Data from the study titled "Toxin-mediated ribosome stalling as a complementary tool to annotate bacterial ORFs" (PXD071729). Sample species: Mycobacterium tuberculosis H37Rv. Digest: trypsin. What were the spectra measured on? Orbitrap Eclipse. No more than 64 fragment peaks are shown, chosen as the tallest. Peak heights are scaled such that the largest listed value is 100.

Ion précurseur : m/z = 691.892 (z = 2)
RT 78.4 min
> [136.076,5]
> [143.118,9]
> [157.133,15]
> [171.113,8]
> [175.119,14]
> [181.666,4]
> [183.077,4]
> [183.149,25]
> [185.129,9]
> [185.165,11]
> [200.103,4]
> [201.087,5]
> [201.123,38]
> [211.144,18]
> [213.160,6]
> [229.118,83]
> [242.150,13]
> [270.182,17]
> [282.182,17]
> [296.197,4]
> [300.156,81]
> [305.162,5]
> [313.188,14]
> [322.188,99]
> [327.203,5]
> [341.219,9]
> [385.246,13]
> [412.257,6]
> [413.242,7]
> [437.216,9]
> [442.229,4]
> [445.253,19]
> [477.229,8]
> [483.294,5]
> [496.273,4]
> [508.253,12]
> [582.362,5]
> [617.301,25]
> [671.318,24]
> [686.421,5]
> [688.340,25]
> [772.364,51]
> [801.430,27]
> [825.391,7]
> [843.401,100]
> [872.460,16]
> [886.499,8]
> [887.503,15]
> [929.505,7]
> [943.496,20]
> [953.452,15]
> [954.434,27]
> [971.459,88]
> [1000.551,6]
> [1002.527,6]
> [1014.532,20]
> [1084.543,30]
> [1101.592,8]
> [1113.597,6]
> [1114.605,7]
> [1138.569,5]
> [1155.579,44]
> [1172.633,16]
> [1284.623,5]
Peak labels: y1 +R (175.119), y4 +GNV (445.253), y6 +GD (617.301), y7 +A (688.340), y8 +L (801.430), y9 +A (872.460), y10 +A (943.496), y11 +A (1014.532), y12 +V (1113.597), b2 +GI (171.113), b3 +V (270.182), b7 (582.362), y7-NH3 (671.318), a2 (143.118), y12 iso1 (1114.605)
Interpretation: GIVVAAALAGDGNVR
Probability correct: 99%
Formula: C59H103N19O19
Calculated mass: 1381.7678 Da
Cleavages seen: 10 of 14
Protein: Multidomain regulatory protein Rv1364c (Rv1364c, P9WLZ7)
Stretches of unproven order: G1-I2, G10-D11, G12-V14
Apparently also in the isolation window: VEALQATYADFR, charge 2, m/z 692.35; its peaks: b2 (229.118), b3 (300.156), y2 (322.188), b4 (413.242), y3 (437.216), y4 (508.253), y6 (772.364), y7 (843.401), y8 (971.459), y9 (1084.543), y10 (1155.579), y11 (1284.623)